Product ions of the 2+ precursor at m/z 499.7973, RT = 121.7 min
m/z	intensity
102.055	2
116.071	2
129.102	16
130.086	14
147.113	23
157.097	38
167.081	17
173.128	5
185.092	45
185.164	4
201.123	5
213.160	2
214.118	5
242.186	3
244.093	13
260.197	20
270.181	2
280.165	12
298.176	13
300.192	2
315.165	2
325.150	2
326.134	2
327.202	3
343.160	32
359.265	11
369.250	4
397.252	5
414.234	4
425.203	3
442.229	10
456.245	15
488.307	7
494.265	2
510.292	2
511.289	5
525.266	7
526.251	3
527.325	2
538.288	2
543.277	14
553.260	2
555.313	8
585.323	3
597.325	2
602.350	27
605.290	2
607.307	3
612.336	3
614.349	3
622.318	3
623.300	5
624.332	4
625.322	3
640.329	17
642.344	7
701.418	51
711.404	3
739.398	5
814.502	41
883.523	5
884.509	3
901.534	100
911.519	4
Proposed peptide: PSIVNEVLK
Certainty: secure, 99%
Modified residues: none | Chemical formula: C45H79N11O14 | Error: -0.7 ppm | Backbone bonds with an ion: 8 of 8 | Protein match: Prohibitin-2 (PHB2, P50085) | Organism: Saccharomyces cerevisiae | Cleavage: one end was not made by the enzyme | Residues the ladder does not order: none
Fragment annotation: 102.06 = Imm-E; 129.10 = y1-H2O; 130.09 = y1-NH3; 147.11 = y1; 157.10 = a2; 167.08 = b2-H2O; 173.13 = int SI-CO; 185.09 = b2; 185.16 = int IV-CO; 201.12 = int SI; 213.16 = int IV; 214.12 = int VN; 242.19 = y2-H2O; 244.09 = int NE; 260.20 = y2; 270.18 = a3; 280.17 = b3-H2O; 298.18 = b3; 300.19 = int SIV; 325.15 = int VNE-H2O; 327.20 = int IVN; 343.16 = int VNE; 359.27 = y3; 414.23 = int SIVN; 442.23 = int VNEV; 456.25 = int IVNE; 488.31 = y4; 494.27 = b5-NH3; 511.29 = b5; 585.32 = y5-NH3; 602.35 = y5; 612.34 = a6; 622.32 = b6-H2O; 623.30 = b6-NH3; 640.33 = b6; 701.42 = y6; 711.40 = a7; 739.40 = b7; 814.50 = y7; 883.52 = y8-H2O; 884.51 = y8-NH3; 901.53 = y8

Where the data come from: This sample is of Saccharomyces cerevisiae origin. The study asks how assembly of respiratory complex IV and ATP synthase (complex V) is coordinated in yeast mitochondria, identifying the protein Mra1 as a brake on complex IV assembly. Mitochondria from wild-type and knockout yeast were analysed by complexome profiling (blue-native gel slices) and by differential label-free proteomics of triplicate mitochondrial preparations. Sample details: material: mitochondria. Peptides were generated by digestion with trypsin. MS used: Orbitrap Exploris 480.